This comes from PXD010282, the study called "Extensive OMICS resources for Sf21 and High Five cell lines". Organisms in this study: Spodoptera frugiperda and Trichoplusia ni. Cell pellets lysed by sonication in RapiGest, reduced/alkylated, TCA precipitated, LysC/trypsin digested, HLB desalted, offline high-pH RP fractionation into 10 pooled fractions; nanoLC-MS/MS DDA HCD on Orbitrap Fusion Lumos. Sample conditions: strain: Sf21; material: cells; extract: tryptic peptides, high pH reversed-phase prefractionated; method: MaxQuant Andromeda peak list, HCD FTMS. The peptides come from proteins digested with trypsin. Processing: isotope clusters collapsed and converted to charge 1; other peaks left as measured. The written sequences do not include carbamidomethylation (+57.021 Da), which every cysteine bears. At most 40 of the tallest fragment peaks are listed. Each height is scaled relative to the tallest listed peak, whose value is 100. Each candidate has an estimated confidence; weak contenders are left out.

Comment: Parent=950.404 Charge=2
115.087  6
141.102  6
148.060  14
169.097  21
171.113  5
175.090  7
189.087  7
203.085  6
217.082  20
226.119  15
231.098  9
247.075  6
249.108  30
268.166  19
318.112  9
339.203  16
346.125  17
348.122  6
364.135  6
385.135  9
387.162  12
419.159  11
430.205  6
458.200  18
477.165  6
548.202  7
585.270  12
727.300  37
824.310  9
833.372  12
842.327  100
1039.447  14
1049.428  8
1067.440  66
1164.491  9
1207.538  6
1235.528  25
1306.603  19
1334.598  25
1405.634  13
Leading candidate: DRDAPGDDPQPAVAMDTE, very high
Modifications: none; Molecular formula: C76H118N22O33S; Cleavages seen: 12 of 17; Measured neutral mass: 1898.793 Da; Order taken from the database: D1-D3, P5-D7, P9-Q10
Fragment matches:
842.33,b8
1067.44,b10
727.30,b7
249.11,y2
1235.53,b12
1334.60,b13
169.10,int AP
217.08,int DT
268.17,int PAV
1306.60,a13
458.20,b4
346.13,y3-H2O
339.20,int PAVA
226.12,int PQ
148.06,y1
1039.45,a10
1405.63,b14
585.27,int PAVAMD
387.16,b3
833.37,y8
419.16,int AMDT
1164.49,b11
824.31,b8-H2O
385.14,int PGDD
231.10,y2-H2O
318.11,int AMD
1049.43,b10-H2O
175.09,int AM-CO
548.20,y5-H2O
189.09,int DT-CO
247.08,int MD
203.09,int AM
477.17,y4-H2O
1207.54,a12
348.12,int MDT
141.10,int AP-CO
364.14,y3
430.21,a4
171.11,int AV